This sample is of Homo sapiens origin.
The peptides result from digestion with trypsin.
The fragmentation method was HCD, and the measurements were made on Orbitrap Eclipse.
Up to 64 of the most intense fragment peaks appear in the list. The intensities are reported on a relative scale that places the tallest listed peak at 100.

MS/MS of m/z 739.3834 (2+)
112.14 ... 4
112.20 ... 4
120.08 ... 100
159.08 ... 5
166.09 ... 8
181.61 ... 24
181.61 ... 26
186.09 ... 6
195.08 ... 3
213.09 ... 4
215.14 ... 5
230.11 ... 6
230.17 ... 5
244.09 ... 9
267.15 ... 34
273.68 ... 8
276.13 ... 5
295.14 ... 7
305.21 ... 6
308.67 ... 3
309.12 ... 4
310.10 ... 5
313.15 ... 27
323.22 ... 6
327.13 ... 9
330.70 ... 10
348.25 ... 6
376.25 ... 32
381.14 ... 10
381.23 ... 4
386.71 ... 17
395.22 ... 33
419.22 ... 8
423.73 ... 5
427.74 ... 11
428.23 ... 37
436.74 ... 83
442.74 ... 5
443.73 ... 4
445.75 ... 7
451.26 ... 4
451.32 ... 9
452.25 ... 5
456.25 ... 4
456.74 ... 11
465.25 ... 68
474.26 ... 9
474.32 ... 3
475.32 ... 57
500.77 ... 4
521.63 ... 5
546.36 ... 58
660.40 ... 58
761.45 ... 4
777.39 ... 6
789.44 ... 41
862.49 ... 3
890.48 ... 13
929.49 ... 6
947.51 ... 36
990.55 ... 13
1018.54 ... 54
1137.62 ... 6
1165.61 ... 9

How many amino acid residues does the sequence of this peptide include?
It contains 11 residues.

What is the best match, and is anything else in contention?
[TMTpro]-AVANETGAFFF
Probability: 0.99

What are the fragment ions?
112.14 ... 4 ?
112.20 ... 4 ?
120.08 ... 100 immonium F
159.08 ... 5 TG internal
166.09 ... 8 y1
181.61 ... 24 ?
181.61 ... 26 ?
186.09 ... 6 AN internal
195.08 ... 3 ?
213.09 ... 4 ?
215.14 ... 5 ?
230.11 ... 6 TGA internal
230.17 ... 5 ?
244.09 ... 9 NE internal
267.15 ... 34 ?
273.68 ... 8 ?
276.13 ... 5 GAF internal
295.14 ... 7 y2-H2O
305.21 ... 6 tag ion
308.67 ... 3 ?
309.12 ... 4 ?
310.10 ... 5 ?
313.15 ... 27 y2
323.22 ... 6 ?
327.13 ... 9 ?
330.70 ... 10 ?
348.25 ... 6 a1
376.25 ... 32 b1
381.14 ... 10 ?
381.23 ... 4 ?
386.71 ... 17 ?
395.22 ... 33 ?
419.22 ... 8 ?
423.73 ... 5 ?
427.74 ... 11 ?
428.23 ... 37 ?
436.74 ... 83 ?
442.74 ... 5 ?
443.73 ... 4 ?
445.75 ... 7 ?
451.26 ... 4 ?
451.32 ... 9 ?
452.25 ... 5 ?
456.25 ... 4 ?
456.74 ... 11 ?
465.25 ... 68 ?
474.26 ... 9 ?
474.32 ... 3 ?
475.32 ... 57 b2
500.77 ... 4 ?
521.63 ... 5 ?
546.36 ... 58 b3
660.40 ... 58 b4
761.45 ... 4 a5
777.39 ... 6 ?
789.44 ... 41 b5
862.49 ... 3 ?
890.48 ... 13 b6
929.49 ... 6 b7-H2O
947.51 ... 36 b7
990.55 ... 13 a8
1018.54 ... 54 b8
1137.62 ... 6 a9
1165.61 ... 9 b9